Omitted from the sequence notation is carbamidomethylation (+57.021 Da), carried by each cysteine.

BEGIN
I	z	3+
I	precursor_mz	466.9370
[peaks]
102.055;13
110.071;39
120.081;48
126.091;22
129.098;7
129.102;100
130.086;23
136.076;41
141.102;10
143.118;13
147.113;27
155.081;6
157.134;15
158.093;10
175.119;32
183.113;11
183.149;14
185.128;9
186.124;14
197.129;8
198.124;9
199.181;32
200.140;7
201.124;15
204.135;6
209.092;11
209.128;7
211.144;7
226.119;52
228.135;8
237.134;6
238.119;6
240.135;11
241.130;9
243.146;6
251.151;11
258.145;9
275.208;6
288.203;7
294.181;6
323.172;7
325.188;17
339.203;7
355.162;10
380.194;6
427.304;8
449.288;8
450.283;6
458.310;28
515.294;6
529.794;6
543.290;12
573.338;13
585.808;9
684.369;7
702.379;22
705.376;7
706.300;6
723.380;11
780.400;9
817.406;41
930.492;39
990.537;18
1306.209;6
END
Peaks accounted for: 817.406 = y7, 930.492 = y8, 199.181 = a2, 175.119 = y1, 458.310 = y4, 702.379 = y6, 102.055 = imm E, 573.338 = y5, 158.093 = y1-NH3, 288.203 = y2, 684.369 = y6-H2O, 529.794 = y9 2+
Ranked matches: {"ILNKLDEN[Deamidated]GIIR": 0.99}
PTMs: deamidation on N8 | Formula: C61H107N17O20 | Calculated monoisotopic mass: 1397.7878 Da | Order taken from the database: I1-N3, G9-I10

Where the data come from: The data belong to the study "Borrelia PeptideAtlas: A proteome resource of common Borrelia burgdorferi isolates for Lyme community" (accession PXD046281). Organism of origin: Borreliella burgdorferi.